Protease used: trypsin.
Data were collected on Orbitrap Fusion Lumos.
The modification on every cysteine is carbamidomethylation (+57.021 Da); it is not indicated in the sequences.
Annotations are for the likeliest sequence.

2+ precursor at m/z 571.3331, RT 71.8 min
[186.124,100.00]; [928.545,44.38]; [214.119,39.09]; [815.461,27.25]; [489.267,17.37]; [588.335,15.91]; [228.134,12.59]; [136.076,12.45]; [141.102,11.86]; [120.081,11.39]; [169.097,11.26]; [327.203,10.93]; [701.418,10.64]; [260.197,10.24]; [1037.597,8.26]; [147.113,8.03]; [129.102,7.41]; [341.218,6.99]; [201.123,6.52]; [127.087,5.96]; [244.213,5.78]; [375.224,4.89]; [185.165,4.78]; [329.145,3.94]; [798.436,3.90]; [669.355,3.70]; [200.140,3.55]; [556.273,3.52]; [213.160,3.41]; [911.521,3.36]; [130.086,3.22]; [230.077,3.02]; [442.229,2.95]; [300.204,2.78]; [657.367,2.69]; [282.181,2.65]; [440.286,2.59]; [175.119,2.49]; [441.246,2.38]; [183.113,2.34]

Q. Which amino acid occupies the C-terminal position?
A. It is lysine (K).

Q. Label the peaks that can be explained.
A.
y1	147.113
y2	260.197
y3	375.224
y4	489.267
y5	588.335
y6	701.418
y7	815.461
y8	928.545
b2	214.119
b3	327.203
b4	441.246
y1-H2O	129.102
y1-NH3	130.086
y7-NH3	798.436
y8-NH3	911.521
a2	186.124
int(VL-CO)	185.165
int(LN-CO)	200.140
int(VL)	213.160
int(LN)	228.134
int(ND)	230.077
int(VND)	329.145
int(LNL)	341.218
int(VLNL)	440.286
int(LVND)	442.229

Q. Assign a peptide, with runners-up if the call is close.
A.
#1 NVLNLVNDLK (very high, 99%)

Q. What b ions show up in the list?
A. b2, b3 and b4.